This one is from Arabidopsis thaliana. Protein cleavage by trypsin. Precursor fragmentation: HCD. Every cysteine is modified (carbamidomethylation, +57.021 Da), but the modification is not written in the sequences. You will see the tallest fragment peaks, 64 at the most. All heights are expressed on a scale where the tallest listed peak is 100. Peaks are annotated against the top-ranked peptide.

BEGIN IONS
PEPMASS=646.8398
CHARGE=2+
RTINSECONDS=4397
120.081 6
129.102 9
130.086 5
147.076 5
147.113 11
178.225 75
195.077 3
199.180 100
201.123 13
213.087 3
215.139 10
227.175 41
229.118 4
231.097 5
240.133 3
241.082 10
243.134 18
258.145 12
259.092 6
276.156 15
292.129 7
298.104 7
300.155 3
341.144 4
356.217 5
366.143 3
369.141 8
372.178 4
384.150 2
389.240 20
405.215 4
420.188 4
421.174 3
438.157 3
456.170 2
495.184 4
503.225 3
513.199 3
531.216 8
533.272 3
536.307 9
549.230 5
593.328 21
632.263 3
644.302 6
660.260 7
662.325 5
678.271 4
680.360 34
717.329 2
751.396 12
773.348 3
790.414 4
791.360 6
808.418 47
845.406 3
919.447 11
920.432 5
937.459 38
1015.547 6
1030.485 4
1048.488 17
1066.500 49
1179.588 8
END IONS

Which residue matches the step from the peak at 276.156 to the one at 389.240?
gap=113.084; residue=leucine or isoleucine (L/I); residue mass=113.084

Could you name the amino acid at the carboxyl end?
That is lysine (K).

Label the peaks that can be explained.
147.113 y1 +K
276.156 y2 +E
389.240 y3 +L
536.307 y4 +F
593.328 y5 +G
680.360 y6 +S
751.396 y7 +A
808.418 y8 +G
937.459 y9 +E
1066.500 y10 +E
1179.588 y11 +L
227.175 b2 +LL
356.217 b3 +E
129.102 y1-H2O
130.086 y1-NH3
258.145 y2-H2O
790.414 y8-H2O
919.447 y9-H2O
920.432 y9-NH3
1048.488 y10-H2O
199.180 a2
215.139 internal-LE-CO
231.097 internal-EE-CO
241.082 internal-EE-H2O
243.134 internal-LE
259.092 internal-EE
292.129 internal-SGF
372.178 internal-LEE
405.215 internal-SGFL
120.081 Imm-F

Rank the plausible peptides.
LLEEGASGFLEK - 99%

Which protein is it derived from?
Protein CHROMATIN REMODELING 20 (ATRX, F4HW51), residues 258 to 269; number of other genes with the same peptide: 2.